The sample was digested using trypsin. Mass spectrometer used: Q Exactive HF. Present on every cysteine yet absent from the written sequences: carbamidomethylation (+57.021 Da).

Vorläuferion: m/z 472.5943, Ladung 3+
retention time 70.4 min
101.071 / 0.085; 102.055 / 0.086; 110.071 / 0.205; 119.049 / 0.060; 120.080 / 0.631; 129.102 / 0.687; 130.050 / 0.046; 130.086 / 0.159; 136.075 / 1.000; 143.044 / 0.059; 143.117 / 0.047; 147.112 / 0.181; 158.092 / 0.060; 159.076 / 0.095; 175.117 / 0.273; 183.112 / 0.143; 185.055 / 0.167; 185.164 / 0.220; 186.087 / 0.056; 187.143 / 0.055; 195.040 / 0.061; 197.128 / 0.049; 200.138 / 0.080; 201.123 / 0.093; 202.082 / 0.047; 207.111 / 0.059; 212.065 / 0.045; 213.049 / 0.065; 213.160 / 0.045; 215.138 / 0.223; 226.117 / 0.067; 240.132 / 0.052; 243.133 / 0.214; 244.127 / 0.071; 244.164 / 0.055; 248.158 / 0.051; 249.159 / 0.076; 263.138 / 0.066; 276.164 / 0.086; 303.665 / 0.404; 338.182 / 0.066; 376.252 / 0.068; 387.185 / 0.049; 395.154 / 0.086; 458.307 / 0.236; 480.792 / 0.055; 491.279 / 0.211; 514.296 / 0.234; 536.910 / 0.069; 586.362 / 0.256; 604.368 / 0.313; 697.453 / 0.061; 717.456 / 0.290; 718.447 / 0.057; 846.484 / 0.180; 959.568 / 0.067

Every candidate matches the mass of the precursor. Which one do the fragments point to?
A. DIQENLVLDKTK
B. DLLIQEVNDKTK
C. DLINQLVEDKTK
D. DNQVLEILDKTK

The answer is D. How many b and y ions does each candidate match? 5 for A, 4 for B, 4 for C and 8 for D.

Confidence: 99%
Interpreted peaks: 129.102 [y1-H2O] | 604.368 [y5] | 717.456 [y6] | 586.362 [y5-H2O] | 491.279 [y4] | 147.112 [y1] | 846.484 [y7] | 130.086 [y1-NH3] | 102.055 [imm(E)] | 101.071 [imm(Q)] | 376.252 [y3] | 959.568 [y8] | 213.049 [b2-NH3] | 248.158 [y2] | 202.082 [a2] | 212.065 [b2-H2O]